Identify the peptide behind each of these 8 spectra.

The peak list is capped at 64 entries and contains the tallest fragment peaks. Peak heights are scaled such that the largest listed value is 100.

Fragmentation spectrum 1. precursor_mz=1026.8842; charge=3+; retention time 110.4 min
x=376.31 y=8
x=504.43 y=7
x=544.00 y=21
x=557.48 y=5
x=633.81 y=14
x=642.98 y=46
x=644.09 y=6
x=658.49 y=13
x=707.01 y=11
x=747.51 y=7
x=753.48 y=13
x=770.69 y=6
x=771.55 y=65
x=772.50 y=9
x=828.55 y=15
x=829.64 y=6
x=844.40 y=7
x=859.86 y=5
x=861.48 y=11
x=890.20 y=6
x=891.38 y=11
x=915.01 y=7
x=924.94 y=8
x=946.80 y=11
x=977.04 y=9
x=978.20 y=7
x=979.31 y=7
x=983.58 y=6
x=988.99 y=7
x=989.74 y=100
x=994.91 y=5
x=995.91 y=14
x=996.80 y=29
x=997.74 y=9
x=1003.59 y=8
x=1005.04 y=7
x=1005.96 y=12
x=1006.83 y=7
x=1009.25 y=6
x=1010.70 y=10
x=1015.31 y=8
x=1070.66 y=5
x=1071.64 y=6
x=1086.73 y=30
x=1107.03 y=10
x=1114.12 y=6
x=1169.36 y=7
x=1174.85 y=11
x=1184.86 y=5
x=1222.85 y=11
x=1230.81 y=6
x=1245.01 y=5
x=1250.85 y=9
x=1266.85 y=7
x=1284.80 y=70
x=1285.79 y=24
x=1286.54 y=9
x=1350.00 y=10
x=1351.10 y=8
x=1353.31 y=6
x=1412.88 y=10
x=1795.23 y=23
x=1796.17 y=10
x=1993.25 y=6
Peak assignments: [(376.31, "y1"), (504.43, "y2"), (544.00, "y7++"), (557.48, "b3"), (642.98, "y9++"), (658.49, "b4"), (707.01, "y10++"), (747.51, "y4"), (753.48, "b5-H2O"), (771.55, "b5"), (772.50, "b5 iso1"), (828.55, "b6"), (829.64, "b6 iso1"), (861.48, "y5"), (915.01, "y14++"), (946.80, "b16++"), (989.74, "y6"), (1086.73, "y7"), (1222.85, "a10"), (1230.81, "b21++"), (1250.85, "b10"), (1266.85, "y9-H2O"), (1284.80, "y9"), (1285.79, "y9 iso1"), (1350.00, "b11"), (1351.10, "b11 iso1"), (1412.88, "y10"), (1795.23, "b15"), (1796.17, "b15 iso1"), (1993.25, "b17")]
Sequence: (tmt)-LDVTLGPVPEVSETQPTPQNQDQK(tmt) 99%

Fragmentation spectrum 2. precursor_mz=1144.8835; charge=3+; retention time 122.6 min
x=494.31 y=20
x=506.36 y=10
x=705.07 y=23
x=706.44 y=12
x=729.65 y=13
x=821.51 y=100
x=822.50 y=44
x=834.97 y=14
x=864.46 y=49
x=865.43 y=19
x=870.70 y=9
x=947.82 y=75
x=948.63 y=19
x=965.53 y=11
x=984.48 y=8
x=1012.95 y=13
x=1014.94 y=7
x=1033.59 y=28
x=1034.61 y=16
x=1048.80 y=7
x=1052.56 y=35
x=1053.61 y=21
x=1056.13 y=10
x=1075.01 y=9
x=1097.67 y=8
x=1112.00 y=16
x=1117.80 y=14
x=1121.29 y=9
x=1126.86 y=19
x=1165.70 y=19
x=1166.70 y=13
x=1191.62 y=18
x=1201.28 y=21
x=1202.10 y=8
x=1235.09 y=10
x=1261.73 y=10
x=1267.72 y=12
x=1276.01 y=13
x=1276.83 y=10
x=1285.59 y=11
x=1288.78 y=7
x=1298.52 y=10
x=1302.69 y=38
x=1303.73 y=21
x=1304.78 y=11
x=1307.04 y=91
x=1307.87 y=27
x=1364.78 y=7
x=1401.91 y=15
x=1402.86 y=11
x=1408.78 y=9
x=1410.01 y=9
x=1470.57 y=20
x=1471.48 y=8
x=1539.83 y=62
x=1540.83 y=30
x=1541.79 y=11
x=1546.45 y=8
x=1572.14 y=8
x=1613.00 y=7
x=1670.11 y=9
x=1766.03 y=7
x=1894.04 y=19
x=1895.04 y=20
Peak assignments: [(494.31, "y4"), (506.36, "b2"), (705.07, "b10++"), (706.44, "b4"), (821.51, "b5"), (822.50, "b5 iso1"), (834.97, "y16++"), (864.46, "y8"), (865.43, "y8 iso1"), (870.70, "y17++"), (947.82, "y19++"), (965.53, "y9"), (1012.95, "y20++"), (1033.59, "b7"), (1034.61, "b7 iso1"), (1052.56, "y10"), (1053.61, "y10 iso1"), (1165.70, "y11"), (1166.70, "y11 iso1"), (1235.09, "b21++"), (1261.73, "b9"), (1285.59, "b22++ or y12-NH3"), (1302.69, "y12"), (1303.73, "y12 iso1"), (1307.04, "y25++"), (1408.78, "b10"), (1470.57, "b26++"), (1539.83, "b11"), (1540.83, "b11 iso1"), (1894.04, "y19"), (1895.04, "y19 iso1")]
Sequence: (tmt)-IYAEDPDNNFMPGAGPLVHLSTPSADMSTR 99%

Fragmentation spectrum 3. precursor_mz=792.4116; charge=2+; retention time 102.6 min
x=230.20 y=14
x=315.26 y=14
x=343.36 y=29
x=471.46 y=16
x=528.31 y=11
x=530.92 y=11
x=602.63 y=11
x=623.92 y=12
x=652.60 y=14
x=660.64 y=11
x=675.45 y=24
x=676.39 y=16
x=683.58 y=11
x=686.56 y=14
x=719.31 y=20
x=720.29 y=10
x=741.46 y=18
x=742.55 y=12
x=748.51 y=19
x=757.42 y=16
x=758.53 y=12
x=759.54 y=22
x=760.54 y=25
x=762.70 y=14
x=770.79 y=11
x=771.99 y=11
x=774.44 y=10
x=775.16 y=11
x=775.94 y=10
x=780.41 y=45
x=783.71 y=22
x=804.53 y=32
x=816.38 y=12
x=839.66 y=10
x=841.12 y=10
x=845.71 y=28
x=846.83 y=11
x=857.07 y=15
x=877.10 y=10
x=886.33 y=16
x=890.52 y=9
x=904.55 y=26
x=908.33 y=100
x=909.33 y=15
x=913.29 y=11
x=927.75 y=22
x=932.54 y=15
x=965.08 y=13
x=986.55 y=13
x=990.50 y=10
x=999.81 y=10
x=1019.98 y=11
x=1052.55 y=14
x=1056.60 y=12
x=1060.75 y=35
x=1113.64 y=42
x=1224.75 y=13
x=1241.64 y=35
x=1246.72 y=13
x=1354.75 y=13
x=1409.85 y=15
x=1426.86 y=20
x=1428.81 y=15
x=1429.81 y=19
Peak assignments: [(315.26, "a1"), (343.36, "b1"), (471.46, "b2"), (528.31, "b3"), (675.45, "b4"), (780.41, "y5"), (783.71, "precursor-H2O++"), (804.53, "b5"), (904.55, "a6"), (932.54, "b6"), (1056.60, "y7"), (1060.75, "b7"), (1113.64, "y8"), (1241.64, "y9"), (1246.72, "b8"), (1409.85, "b9")]
Sequence: (tmt)-LQGFEQQWYR 99%

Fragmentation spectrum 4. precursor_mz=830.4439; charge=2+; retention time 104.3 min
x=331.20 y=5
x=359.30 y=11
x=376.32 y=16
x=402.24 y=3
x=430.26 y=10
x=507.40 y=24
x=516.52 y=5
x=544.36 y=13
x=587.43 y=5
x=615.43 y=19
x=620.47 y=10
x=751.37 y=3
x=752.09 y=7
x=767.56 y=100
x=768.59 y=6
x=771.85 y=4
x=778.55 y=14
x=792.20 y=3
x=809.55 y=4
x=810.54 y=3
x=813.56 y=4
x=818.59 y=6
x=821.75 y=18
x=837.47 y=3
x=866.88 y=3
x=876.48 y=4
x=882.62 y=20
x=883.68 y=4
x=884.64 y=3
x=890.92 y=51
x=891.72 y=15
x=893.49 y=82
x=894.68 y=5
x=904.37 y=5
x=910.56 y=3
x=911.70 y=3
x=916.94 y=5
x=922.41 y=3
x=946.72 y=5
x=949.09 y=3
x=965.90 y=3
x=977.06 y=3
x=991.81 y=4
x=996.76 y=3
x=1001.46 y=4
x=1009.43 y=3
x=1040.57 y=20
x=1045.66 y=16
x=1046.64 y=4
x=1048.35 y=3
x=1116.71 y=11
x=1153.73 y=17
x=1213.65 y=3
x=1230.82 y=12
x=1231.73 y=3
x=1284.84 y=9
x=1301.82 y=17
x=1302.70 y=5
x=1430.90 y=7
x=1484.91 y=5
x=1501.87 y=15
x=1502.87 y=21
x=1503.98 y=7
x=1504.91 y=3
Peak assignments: [(359.30, "b1"), (376.32, "y1"), (430.26, "b2"), (507.40, "y2"), (516.52, "a3"), (544.36, "b3"), (587.43, "a4"), (615.43, "b4"), (620.47, "y3"), (767.56, "y4"), (768.59, "y4 iso1"), (778.55, "b5"), (821.75, "precursor-H2O++"), (876.48, "b6-NH3"), (882.62, "y5"), (883.68, "y5 iso1"), (893.49, "b6"), (894.68, "b6 iso1"), (1040.57, "b7"), (1045.66, "y6"), (1046.64, "y6 iso1"), (1116.71, "y7"), (1153.73, "b8"), (1213.65, "y8-NH3"), (1230.82, "y8"), (1231.73, "y8 iso1"), (1284.84, "b9 or y9-NH3"), (1301.82, "y9"), (1302.70, "y9 iso1")]
Sequence: (tmt)-EANAYDFIMK(tmt) 99%

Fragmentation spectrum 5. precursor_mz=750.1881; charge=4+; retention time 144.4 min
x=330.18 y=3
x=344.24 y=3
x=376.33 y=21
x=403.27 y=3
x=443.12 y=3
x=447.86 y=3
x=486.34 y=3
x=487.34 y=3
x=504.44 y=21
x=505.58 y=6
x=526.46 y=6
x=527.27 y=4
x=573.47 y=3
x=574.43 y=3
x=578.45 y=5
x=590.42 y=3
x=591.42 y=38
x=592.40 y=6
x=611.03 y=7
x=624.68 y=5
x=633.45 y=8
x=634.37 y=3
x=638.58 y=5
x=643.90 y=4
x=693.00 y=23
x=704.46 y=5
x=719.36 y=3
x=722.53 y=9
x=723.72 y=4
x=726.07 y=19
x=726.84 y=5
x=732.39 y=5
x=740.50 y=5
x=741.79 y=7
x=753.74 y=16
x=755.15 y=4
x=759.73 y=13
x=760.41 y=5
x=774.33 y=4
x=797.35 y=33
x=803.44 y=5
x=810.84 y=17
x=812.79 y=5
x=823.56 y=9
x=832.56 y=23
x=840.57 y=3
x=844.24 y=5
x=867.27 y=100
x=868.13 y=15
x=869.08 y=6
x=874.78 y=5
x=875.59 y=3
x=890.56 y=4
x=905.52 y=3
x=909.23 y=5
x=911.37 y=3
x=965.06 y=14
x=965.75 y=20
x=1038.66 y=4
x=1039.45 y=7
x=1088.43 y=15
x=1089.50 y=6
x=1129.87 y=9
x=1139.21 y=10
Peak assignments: [(376.33, "y1"), (504.44, "y2"), (505.58, "y2 iso1"), (573.47, "y3-H2O"), (591.42, "y3"), (592.40, "y3 iso1"), (633.45, "y9++"), (704.46, "y4-H2O"), (722.53, "y4"), (723.72, "y4 iso1"), (810.84, "b10++"), (823.56, "y5"), (867.27, "b11++"), (965.06, "b13++"), (1038.66, "b14++"), (1088.43, "b15++"), (1129.87, "b16-H2O++")]
Sequence: (tmt)-VK(tmt)DVYVITDQIPVFVTMSQK(tmt) 99%

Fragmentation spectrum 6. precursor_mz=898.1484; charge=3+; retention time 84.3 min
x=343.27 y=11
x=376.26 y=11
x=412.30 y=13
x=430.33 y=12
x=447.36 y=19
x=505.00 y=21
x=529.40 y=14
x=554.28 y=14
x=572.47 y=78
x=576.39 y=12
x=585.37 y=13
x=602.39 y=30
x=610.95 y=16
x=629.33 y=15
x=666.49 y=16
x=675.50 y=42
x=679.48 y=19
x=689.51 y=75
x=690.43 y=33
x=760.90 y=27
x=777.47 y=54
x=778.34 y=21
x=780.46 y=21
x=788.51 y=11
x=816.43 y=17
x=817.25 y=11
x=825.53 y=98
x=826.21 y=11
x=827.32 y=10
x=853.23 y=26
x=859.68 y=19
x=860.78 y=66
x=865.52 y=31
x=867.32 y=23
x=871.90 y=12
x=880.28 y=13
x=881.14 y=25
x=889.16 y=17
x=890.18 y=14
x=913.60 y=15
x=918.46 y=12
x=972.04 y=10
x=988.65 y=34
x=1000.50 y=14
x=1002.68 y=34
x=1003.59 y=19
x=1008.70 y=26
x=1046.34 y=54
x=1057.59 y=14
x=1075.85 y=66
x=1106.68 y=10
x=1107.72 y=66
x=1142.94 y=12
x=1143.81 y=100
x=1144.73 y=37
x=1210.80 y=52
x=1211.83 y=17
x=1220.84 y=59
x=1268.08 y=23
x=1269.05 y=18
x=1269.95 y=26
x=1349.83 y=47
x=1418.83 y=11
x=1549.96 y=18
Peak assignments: [(343.27, "b1"), (376.26, "y1"), (529.40, "b9-H2O++"), (572.47, "y6++"), (602.39, "b4"), (629.33, "y7++"), (689.51, "y4"), (690.43, "y4 iso1"), (853.23, "y11++"), (859.68, "b7"), (988.65, "b8"), (1002.68, "b15++"), (1008.70, "y14-H2O++"), (1046.34, "y15++"), (1057.59, "b9-H2O"), (1143.81, "y6"), (1144.73, "y6 iso1"), (1549.96, "b13")]
Sequence: (tmt)-LGSDGAEESMETLPK(tmt)PSEK(tmt) 99%

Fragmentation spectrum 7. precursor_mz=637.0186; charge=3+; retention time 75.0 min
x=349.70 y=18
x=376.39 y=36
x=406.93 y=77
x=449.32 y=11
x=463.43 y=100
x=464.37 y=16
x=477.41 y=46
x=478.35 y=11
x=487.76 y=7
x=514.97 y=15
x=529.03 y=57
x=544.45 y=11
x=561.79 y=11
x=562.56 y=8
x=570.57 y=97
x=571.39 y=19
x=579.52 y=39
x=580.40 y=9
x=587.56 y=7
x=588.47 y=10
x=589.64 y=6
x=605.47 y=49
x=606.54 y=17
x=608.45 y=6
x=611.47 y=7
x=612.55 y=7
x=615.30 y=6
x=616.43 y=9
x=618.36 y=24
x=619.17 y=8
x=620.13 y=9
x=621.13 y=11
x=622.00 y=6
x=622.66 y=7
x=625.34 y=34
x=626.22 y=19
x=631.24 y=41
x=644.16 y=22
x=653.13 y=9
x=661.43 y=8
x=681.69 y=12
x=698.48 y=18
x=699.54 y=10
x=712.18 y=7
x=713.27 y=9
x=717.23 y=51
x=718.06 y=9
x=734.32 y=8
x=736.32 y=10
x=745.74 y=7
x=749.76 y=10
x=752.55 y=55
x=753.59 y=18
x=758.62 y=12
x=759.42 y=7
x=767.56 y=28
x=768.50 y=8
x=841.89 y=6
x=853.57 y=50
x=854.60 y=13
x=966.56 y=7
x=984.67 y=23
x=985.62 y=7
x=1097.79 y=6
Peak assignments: [(349.70, "b4++"), (376.39, "y1"), (406.93, "b5++"), (463.43, "b6++"), (477.41, "y2"), (478.35, "y2 iso1"), (529.03, "b7++"), (570.57, "b8-H2O++"), (579.52, "b8++"), (587.56, "y3-H2O"), (588.47, "y3-NH3"), (605.47, "y3"), (631.24, "precursor-H2O+++"), (644.16, "b9-H2O++"), (653.13, "b9++"), (698.48, "b4"), (699.54, "b4 iso1"), (717.23, "b10++"), (752.55, "y4"), (753.59, "y4 iso1"), (758.62, "b11-H2O++"), (767.56, "b11++"), (853.57, "y5"), (854.60, "y5 iso1"), (984.67, "y6"), (985.62, "y6 iso1"), (1097.79, "y7")]
Sequence: (tmt)-AYPHNLMTFQTK(tmt) 99%

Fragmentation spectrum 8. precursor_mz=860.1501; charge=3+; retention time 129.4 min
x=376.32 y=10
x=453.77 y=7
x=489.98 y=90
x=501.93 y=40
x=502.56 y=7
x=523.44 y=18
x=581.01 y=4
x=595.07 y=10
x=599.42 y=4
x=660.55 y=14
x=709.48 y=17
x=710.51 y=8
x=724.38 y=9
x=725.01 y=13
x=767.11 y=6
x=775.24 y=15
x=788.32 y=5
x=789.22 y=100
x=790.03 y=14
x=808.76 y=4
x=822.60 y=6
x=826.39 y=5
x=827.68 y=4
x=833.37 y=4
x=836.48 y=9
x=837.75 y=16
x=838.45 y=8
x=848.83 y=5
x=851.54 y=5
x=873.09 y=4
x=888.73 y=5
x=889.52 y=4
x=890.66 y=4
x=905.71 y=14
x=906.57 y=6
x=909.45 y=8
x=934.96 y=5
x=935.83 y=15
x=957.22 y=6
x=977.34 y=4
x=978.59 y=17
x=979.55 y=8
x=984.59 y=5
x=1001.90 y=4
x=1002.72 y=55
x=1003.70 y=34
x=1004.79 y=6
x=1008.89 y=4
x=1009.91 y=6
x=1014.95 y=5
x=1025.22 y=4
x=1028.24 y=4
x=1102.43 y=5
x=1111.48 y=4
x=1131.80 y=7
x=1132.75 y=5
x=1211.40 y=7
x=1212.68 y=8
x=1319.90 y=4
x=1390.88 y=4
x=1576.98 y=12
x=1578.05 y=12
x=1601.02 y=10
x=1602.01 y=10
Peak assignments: [(376.32, "y1"), (489.98, "b4++"), (501.93, "y6++"), (523.44, "y2"), (595.07, "b6++"), (660.55, "b7++"), (709.48, "y3"), (710.51, "y3 iso1"), (724.38, "b8++"), (789.22, "b9++"), (837.75, "b10++"), (905.71, "y5"), (906.57, "y5 iso1"), (935.83, "b12++"), (978.59, "b4"), (979.55, "b4 iso1"), (984.59, "y6-H2O"), (1002.72, "y6"), (1003.70, "y6 iso1"), (1028.24, "y13-H2O++"), (1131.80, "y7"), (1132.75, "y7 iso1"), (1319.90, "b7"), (1390.88, "y9"), (1576.98, "b9"), (1578.05, "b9 iso1"), (1601.02, "y11"), (1602.01, "y11 iso1")]
Sequence: (tmt)-EFK(tmt)DPLMQEPPVWFK(tmt) 99%

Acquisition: Taxon: Mus musculus. The sample: strain: RAW 264.7; material: macrophage cells; extract: streptavidin enrichment of probe-crosslinked proteins. Proteolysis: trypsin. Note that fragmentation was by CID. Fragments were measured at unit resolution, so match them within 0.5 m/z.